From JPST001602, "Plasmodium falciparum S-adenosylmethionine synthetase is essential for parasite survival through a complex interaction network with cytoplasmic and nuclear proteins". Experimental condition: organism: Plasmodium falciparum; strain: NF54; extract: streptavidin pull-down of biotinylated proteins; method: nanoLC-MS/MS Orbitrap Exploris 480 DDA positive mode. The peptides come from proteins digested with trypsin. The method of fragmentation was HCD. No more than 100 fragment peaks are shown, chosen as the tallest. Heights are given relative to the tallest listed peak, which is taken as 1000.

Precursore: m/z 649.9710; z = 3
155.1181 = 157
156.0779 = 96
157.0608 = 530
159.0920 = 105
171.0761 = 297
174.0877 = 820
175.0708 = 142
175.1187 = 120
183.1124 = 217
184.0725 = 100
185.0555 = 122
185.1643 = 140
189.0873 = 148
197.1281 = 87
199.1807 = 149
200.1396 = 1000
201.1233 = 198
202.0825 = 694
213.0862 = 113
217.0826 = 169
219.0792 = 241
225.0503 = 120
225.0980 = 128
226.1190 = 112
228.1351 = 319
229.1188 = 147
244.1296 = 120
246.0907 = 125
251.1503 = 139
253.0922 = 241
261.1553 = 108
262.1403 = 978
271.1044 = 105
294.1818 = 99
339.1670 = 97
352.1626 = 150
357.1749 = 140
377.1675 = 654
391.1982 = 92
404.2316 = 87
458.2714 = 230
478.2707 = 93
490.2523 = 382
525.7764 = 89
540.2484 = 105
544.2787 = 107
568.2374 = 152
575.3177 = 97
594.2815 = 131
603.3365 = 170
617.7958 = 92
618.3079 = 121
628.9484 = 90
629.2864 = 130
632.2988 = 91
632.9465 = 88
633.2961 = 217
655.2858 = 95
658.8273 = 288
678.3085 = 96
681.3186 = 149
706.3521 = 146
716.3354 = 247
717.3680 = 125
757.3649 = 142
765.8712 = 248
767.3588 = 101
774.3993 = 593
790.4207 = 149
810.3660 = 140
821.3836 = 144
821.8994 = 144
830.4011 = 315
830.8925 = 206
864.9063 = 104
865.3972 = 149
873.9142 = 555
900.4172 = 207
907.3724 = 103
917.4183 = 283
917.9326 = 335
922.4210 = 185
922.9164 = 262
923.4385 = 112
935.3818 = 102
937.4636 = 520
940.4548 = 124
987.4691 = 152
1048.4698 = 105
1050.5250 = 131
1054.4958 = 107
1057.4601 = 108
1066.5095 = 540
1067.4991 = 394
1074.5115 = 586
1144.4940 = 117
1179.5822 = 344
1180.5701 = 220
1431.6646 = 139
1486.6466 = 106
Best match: NSSEVDHLEYGNLLDDK
Conf.: 99%
Modified residues: none | Chemical formula: C82H126N22O33 | Calculated mass: 1946.8858 Da | Error: +2.8 ppm | Intensity explained: 56% | Bond coverage: 14 of 16 | Precursor neutral mass: 1946.891 Da | Order taken from the database: G11-N12, D16-K17
Peak identities: y2 = 262.1403, y3 = 377.1675, y3^2 = 189.0873, y4 = 490.2523, y5 = 603.3365, y7 = 774.3993, y8 = 937.4636, y9 = 1066.5095, y10 = 1179.5822, y11^2 = 658.8273, y12 = 1431.6646, y12^2 = 716.3354, y13^2 = 765.8712, y14^2 = 830.4011, y15^2 = 873.9142, y16^2 = 917.4183, b2 = 202.0825, y2-18 = 244.1296, y7-17 = 757.3649, y14-18^2 = 821.3836, y15-18^2 = 864.9063, y15-17^2 = 865.3972, b2-18 = 184.0725, b2-17 = 185.0555, b3-18 = 271.1044, a2 = 174.0877, SS-18 internal = 157.0608, SS internal = 175.0708, NL-28 internal = 200.1396, EV-28 internal = 201.1233, SE internal = 217.0826, DH-28 internal = 225.0980, NL internal = 228.1351, EV internal = 229.1188, HL internal = 251.1503, DH internal = 253.0922, VDH internal = 352.1626
Apparently also in the isolation window: DMNSFMSNINK (2+), giving y2 = 261.1553, y5 = 575.3177, y6 = 706.3521, y8 = 940.4548, y9 = 1054.4958